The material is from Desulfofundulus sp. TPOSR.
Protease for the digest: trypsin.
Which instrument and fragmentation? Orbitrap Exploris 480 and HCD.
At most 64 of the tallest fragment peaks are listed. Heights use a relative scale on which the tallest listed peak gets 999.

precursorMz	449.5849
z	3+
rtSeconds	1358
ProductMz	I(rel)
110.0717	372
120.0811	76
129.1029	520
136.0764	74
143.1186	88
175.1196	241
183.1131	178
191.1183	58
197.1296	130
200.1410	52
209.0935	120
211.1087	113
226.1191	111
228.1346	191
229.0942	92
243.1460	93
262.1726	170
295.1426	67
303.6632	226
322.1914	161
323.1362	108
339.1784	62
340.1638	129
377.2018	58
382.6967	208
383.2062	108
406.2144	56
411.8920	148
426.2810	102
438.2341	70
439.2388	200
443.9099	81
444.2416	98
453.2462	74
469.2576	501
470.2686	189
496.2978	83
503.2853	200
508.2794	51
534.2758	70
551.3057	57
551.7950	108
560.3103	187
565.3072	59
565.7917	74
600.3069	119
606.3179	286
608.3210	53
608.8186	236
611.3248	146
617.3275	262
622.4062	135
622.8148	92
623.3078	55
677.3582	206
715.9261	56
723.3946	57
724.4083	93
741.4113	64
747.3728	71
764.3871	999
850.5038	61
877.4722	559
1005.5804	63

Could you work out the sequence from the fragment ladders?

The precursor appears at m/z 449.5849 with charge 3+; its neutral mass is 1345.733 Da.

y ions, from the C-terminus, starting at water plus a proton (19.018):
y1 175.1196: +156.1018 = R
y2 322.1914: +147.0718 = F
y3 469.2576: +147.0662 = F
y4 606.3179: +137.0603 = H
y5 677.3582: +71.0403 = A
y6 764.3871: +87.0289 = S
y7 877.4722: +113.0851 = L/I
y8 1005.5804: +128.1082 = K
Spacing between the final y ion and MH+: 341.16 = a stretch of undetermined residues

b-ion ladder, read starting at the N-terminus, from a single proton (1.007):
b2 228.1346: +227.1273 = a gap that fits A + R, or L/I + N, or Q + V (order open)
b4 470.2686: +242.1340 = a gap that fits E + L/I, or K + N (order open)

b 228.1346 plus y 1005.5804 differs from the neutral mass plus two protons by 114.03 = N

Sequence with mass gaps: [gap 227.1273]NKLSAHFFR. I and L are not distinguished.

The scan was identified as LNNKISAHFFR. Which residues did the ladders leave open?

- LN: calculated 227.127, observed 227.1273
Peptide mass: 1345.726 Da (calculated).

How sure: confident
Marked peaks: 110.07 -> immonium H, 120.08 -> immonium F, 175.12 -> y1+, 200.14 -> a2+, 211.11 -> b2-NH3+, 228.13 -> b2+, 229.09 -> NN internal, 243.15 -> NK internal, 295.14 -> y4-NH3++, 303.66 -> y4++, 322.19 -> y2+, 339.18 -> y5++, 382.70 -> y6++, 411.89 -> y10+++, 439.24 -> y7++, 443.91 -> prec-NH3+++, 444.24 -> prec-NH3+++ 13C, 453.25 -> b4-NH3+, 469.26 -> y3+, 470.27 -> b4+, 503.29 -> y8++, 551.31 -> y9-H2O++, 551.80 -> y9-NH3++, 560.31 -> y9++, 606.32 -> y4+, 608.32 -> y10-H2O++, 608.82 -> y10-NH3++, 617.33 -> y10++, 677.36 -> y5+, 724.41 -> b7-NH3+, 764.39 -> y6+, 877.47 -> y7+, 1005.58 -> y8+